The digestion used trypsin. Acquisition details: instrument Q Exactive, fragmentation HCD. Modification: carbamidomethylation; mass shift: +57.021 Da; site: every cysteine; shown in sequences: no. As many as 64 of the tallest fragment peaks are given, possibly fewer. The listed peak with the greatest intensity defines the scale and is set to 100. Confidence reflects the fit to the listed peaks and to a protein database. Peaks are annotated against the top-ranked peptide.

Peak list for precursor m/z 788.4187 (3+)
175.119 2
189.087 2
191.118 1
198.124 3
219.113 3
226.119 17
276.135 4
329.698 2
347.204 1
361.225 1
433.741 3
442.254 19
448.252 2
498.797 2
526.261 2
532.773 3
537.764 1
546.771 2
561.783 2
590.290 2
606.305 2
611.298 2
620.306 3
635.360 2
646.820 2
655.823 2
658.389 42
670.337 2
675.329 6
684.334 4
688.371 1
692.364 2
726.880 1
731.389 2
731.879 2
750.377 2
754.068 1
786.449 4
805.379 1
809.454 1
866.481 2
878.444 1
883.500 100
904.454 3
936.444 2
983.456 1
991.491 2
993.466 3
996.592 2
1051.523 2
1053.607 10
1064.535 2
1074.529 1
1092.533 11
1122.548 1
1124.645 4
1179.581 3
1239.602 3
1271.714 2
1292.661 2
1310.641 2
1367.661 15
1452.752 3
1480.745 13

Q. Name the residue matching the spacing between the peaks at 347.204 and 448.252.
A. The match is threonine (T): gap 101.048, residue mass 101.048.

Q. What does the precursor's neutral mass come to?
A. Take the m/z, subtract 1.00728, multiply what remains by 3, and you get 2362.234 Da.

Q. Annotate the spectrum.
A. {"175.119": "y1+", "347.204": "y3+", "448.252": "y4+", "658.389": "y6+", "329.698": "y6++", "786.449": "y7+", "883.500": "y8+", "442.254": "y8++", "996.592": "y9+", "498.797": "y9++", "1053.607": "y10+", "1124.645": "y11+", "1271.714": "y12+", "189.087": "b2+", "750.377": "b7+", "936.444": "b9+", "993.466": "b10+", "1092.533": "b11+", "546.771": "b11++", "1239.602": "b12+", "620.306": "b12++", "1310.641": "b13+", "655.823": "b13++", "1367.661": "b14+", "684.334": "b14++", "1480.745": "b15+", "866.481": "y8-NH3+", "433.741": "y8-NH3++", "1074.529": "b11-H2O+", "537.764": "b11-H2O++", "611.298": "b12-H2O++", "646.820": "b13-H2O++", "675.329": "b14-H2O++", "1064.535": "a11+", "1452.752": "a15+", "191.118": "internal-FA-CO", "198.124": "internal-PQ-CO", "219.113": "internal-FA", "226.119": "internal-PQ", "276.135": "internal-FAG"}

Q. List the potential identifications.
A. TSPVLHN(deam)GEGVFAGLPQPLTATR
Posterior probability: 95%